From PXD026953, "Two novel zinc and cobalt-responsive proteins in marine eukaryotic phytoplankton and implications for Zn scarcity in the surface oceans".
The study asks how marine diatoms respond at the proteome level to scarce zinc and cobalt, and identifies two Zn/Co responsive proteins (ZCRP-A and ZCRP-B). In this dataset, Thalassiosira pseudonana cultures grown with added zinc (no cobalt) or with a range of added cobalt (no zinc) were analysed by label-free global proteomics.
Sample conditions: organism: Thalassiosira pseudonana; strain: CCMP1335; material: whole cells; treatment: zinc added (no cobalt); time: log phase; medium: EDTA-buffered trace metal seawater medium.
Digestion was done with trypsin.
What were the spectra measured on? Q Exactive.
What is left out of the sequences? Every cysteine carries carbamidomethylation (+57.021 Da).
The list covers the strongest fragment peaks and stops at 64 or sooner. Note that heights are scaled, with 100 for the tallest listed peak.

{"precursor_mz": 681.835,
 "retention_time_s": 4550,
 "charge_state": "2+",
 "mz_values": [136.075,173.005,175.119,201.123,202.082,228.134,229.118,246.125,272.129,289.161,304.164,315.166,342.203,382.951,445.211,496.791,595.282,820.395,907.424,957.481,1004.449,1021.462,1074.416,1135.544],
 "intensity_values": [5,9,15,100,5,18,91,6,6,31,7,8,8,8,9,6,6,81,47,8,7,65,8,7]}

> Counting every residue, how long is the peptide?
11 residues.

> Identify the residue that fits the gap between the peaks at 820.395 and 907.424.
For a gap of 87.029, the match is serine (S), with residue mass 87.032.

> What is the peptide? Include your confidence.
DIINSPQYQER
Conf.: 0.99

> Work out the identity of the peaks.
imm Y at 136.075; y1 at 175.119; a2 at 201.123; int(NS) at 202.082; int(IN) at 228.134; b2 at 229.118; y2 at 304.164; int(INS) at 315.166; b3 at 342.203; y7-H2O(2+) at 445.211; y4 at 595.282; y6 at 820.395; y7 at 907.424; y8-NH3 at 1004.449; y8 at 1021.462